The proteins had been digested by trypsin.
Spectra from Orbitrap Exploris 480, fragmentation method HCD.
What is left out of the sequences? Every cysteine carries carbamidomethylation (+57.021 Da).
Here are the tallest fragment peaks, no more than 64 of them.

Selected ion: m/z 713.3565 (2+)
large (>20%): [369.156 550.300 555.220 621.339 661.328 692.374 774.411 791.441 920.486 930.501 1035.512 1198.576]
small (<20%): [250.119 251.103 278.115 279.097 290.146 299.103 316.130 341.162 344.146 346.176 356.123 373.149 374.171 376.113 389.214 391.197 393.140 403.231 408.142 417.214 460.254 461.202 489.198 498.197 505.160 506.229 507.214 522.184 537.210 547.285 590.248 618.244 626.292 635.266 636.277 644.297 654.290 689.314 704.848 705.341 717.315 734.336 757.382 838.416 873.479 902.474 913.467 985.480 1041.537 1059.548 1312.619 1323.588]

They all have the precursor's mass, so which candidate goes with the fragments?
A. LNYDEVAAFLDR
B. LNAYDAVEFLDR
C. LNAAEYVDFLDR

LNYDEVAAFLDR, candidate A. Counting the matched b and y ions gives 14 for A, 5 for B and 5 for C.

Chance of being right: 99%
Peaks accounted for:
- y6, 692.37
- y10, 1198.58
- y9, 1035.51
- y7-NH3, 774.41
- y7, 791.44
- y8, 920.49
- y5, 621.34
- y4, 550.30
- y2, 290.15
- y11, 1312.62
- b4-NH3, 489.20
- int. NY-CO, 250.12
- y3, 403.23
- int. YDE, 408.14
- int. NY, 278.12
- b3, 391.20
- b4, 506.23
- int. YD, 279.10
- int. NYDE, 522.18
- prec-NH3^2+, 704.85
- int. NYD, 393.14
- b5-NH3, 618.24
- b5, 635.27
- y8-H2O, 902.47
- int. DEV, 344.15
- int. YD-CO, 251.10
- b6, 734.34
- b3-NH3, 374.17
- b6-NH3, 717.32